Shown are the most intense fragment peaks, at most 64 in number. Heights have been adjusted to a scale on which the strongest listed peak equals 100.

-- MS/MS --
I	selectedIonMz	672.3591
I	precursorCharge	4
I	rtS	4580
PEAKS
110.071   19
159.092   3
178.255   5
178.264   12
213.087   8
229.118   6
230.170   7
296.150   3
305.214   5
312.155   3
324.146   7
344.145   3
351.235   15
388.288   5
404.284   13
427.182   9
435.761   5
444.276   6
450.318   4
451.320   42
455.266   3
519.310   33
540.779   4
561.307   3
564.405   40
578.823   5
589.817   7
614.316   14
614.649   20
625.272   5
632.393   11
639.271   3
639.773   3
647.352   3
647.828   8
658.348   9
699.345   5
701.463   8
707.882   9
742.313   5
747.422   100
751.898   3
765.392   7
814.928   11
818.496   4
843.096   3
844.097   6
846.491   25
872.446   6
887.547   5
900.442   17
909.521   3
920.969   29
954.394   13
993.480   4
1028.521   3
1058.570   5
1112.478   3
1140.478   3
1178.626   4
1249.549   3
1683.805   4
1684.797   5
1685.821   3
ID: [+304.2071]-VDIDVPDVDVHGPDWHLK[+304.2071], carrying a sodium ion in place of a proton (+21.982 Da) at an undetermined site
Certainty: 90%
Source protein: AHNAK nucleoprotein (Ahnak, E9Q616)
Taxon: Mus musculus
Precursor neutral mass: 2685.407 Da
Peaks accounted for: 451.320 [y1], 564.405 [y2], 701.463 [y3], 351.235 [y3++], 887.547 [y4], 444.276 [y4++], 561.307 [y6++], 1178.626 [y7], 589.817 [y7++], 658.348 [y8++], 707.882 [y9++], 765.392 [y10++], 814.928 [y11++], 872.446 [y12++], 920.969 [y13++], 614.316 [y13+++], 404.284 [b1], 519.310 [b2], 632.393 [b3], 747.422 [b4], 846.491 [b5], 1058.570 [b7], 900.442 [b14++], 993.480 [b15++], 435.761 [y4-NH3++], 818.496 [a5], 213.087 [int PD], 229.118 [int DI], 296.150 [int WH-CO], 312.155 [int DVP], 324.146 [int WH], 344.145 [int DID], 427.182 [int DVPD], 110.071 [imm. H], 159.092 [imm. W], 305.214 [whole tag], 614.649 [y13+++ M+1]

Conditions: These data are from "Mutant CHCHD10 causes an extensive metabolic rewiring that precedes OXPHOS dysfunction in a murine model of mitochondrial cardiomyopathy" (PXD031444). Species: Mus musculus. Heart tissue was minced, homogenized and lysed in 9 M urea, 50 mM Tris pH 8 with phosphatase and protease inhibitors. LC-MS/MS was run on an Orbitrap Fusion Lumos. Recorded for this sample: material: heart. Proteolysis: trypsin. How were the spectra acquired? On Orbitrap Fusion Lumos, using HCD.